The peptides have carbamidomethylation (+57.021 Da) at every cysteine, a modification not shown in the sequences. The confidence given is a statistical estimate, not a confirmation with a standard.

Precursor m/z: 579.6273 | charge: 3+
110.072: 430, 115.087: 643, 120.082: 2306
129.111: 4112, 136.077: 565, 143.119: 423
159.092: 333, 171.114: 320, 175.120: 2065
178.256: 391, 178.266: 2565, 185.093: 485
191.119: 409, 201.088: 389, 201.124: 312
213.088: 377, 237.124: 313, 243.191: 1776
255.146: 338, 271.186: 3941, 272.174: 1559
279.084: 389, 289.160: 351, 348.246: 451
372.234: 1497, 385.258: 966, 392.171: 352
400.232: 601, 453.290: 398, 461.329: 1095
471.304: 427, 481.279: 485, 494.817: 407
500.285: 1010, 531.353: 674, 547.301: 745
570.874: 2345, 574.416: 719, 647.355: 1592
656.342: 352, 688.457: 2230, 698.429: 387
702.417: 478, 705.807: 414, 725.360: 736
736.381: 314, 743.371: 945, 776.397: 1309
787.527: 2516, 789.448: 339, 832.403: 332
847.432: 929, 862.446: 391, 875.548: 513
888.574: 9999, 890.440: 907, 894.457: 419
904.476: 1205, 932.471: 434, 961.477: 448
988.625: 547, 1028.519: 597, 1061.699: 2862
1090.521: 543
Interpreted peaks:
- 175.12: y1
- 272.17: y2
- 385.26: y3
- 500.29: y4
- 647.36: y5
- 776.40: y6
- 847.43: y7
- 656.34: b6
- 743.37: b7
- 890.44: b8
- 961.48: b9
- 1090.52: b10
- 255.15: y2-NH3
- 191.12: b3-H2O^2+
- 725.36: b7-H2O
- 862.45: a8
- 120.08: imm. F
Peptide candidates:
* LREGEASFAEFDLPR: almost certain
Modifications: none
Molecular formula: C77H117N21O25
Calculated monoisotopic mass: 1735.8529 Da
Matched intensity: 24%
Bond coverage: 9 of 14
Source protein: Phenazine antibiotic biosynthesis protein (RHE_CH02720, Q2K6P6)
Residues: 114-128
Observed mass: 1735.860 Da
Order not shown by the fragments: L1-A6

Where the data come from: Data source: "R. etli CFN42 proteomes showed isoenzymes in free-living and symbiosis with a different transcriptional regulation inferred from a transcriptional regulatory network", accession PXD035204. The sample was sourced from Rhizobium etli CFN 42. Recorded for this sample: strain: CFN42; material: bacteroids from root nodules; setting: symbiosis with Phaseolus vulgaris; time: 18 days post-inoculation. Protease: trypsin. Setup: LTQ, HCD.